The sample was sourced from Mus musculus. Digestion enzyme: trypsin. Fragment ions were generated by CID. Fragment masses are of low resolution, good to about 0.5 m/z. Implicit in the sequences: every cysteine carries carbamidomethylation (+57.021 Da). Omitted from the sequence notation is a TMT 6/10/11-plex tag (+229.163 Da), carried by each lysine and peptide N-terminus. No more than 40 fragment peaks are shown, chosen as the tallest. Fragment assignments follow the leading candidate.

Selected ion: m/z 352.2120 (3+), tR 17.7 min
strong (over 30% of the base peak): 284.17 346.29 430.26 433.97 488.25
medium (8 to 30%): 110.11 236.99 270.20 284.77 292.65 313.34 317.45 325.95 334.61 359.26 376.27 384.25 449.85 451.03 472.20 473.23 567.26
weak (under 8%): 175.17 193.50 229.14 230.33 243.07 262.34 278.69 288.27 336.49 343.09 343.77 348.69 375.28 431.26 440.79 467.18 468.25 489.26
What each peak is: 175.17 (y_1) | 288.27 (y_2) | 359.26 (y_3) | 488.25 (y_4) | 313.34 (y_5(2+)) | 430.26 (b_2) | 567.26 (b_3) | 284.17 (b_3(2+)) | 348.69 (b_4(2+)) | 384.25 (b_5(2+)) | 440.79 (b_6(2+)) | 270.20 (y_2-H2O) | 346.29 (p-H2O(3+)) | 110.11 (H immonium) | 431.26 (b_2 isotope) | 489.26 (y_4 isotope)
ID: SIHEALR
Match confidence: 99%
Modified residues: only the fixed ones | Molecular formula: C43[13C]4H80N13[15N]O13 | Calculated monoisotopic mass: 1053.6134 Da | Mass error: +0.7 ppm | Explained intensity: 52% | Cleavages seen: 5 of 6 | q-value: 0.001 | From protein: Junction-mediating and -regulatory protein (Jmy, Q9QXM1) | Position in protein: 954-960 | Organism: Mus musculus